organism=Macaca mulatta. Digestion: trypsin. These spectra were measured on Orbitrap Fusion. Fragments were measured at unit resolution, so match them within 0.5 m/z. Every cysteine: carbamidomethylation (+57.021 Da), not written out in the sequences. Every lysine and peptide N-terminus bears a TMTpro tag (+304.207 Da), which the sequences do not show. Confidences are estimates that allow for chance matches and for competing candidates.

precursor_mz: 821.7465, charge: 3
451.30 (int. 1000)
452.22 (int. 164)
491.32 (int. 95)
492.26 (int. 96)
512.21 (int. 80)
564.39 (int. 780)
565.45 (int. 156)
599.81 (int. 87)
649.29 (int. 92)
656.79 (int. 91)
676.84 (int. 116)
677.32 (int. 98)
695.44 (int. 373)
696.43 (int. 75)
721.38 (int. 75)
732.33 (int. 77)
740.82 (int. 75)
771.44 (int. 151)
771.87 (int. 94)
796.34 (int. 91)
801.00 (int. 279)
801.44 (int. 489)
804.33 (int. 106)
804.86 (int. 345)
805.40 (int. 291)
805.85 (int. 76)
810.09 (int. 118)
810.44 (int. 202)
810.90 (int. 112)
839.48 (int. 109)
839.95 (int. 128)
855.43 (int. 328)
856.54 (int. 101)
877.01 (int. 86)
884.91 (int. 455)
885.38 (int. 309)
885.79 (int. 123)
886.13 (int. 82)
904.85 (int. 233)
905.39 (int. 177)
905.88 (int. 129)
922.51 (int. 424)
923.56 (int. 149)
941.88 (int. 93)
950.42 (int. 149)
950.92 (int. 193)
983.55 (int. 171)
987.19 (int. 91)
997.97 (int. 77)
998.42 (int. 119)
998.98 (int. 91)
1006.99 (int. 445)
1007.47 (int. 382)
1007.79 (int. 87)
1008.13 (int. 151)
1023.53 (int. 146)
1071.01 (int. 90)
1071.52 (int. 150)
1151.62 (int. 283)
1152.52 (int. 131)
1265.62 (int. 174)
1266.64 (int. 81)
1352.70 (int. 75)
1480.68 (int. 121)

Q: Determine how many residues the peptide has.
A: It contains 16 residues.

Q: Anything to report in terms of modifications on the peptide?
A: None to report.

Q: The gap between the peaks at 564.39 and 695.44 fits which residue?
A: Observed 131.05, residue mass 131.04, matched to methionine (M).

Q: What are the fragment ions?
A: 451.30 (y1), 564.39 (y2), 695.44 (y3), 855.43 (y4), 983.55 (y5), 492.26 (y5^2+), 599.81 (y7^2+), 656.79 (y8^2+), 771.44 (y10^2+), 987.19 (y14^2+), 491.32 (b2), 649.29 (b4), 922.51 (b6), 1023.53 (b7), 512.21 (b7^2+), 1151.62 (b8), 1265.62 (b9), 1352.70 (b10), 676.84 (b10^2+), 1480.68 (b11), 740.82 (b11^2+), 804.86 (b12^2+), 884.91 (b13^2+), 950.92 (b14^2+), 1006.99 (b15^2+), 997.97 (b15-18^2+), 452.22 (y1 M+1), 565.45 (y2 M+1), 696.43 (y3 M+1), 856.54 (y4 M+1), 923.56 (b6 M+1), 1152.52 (b8 M+1), 1266.64 (b9 M+1)

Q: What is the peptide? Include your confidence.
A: GEGTCITQNSQQCMLK
Reliability: almost certain

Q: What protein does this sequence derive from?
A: Acrosomal vesicle protein 1 (ACRV1, F6VYA2), residues 225 to 240; the same sequence is also encoded elsewhere (other genes: 1).